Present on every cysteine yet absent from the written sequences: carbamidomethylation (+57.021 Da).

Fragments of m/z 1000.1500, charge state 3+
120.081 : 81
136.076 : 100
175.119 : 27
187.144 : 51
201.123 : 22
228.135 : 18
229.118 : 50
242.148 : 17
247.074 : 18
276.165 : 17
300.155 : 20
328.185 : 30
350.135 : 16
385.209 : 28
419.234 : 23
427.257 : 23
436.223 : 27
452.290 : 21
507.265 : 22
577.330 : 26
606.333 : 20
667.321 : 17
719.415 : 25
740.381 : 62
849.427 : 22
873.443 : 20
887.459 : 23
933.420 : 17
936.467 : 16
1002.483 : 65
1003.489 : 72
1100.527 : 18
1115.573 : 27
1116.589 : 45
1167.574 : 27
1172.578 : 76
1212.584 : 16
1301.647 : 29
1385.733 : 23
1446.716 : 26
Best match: TLSSSTQ[Deamidated]ASIEIDSLYEGIDFYTSITR, about even; or TLSSSTQASIEIDSLYEGIDFYTSITR with an M+1 precursor, about even
Deamidation and a 13C precursor both add about 1 Da.
Species: Homo sapiens
Neutral mass: 2997.428 Da
Fragment ions for the first candidate: 120.081 is F immonium, 136.076 is Y immonium, 175.119 is y1, 187.144 is a2, 201.123 is internal LS, 229.118 is internal ID, 276.165 is y2, 300.155 is internal EGI, 350.135 is internal YEG, 577.330 is y5, 740.381 is y6, 887.459 is y7, 1002.483 is y8, 1003.489 is y8 13C, 1115.573 is y9, 1172.578 is y10, 1301.647 is y11

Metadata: Sample species: Homo sapiens. The proteins had been digested by trypsin. MS2 fragmentation method: HCD.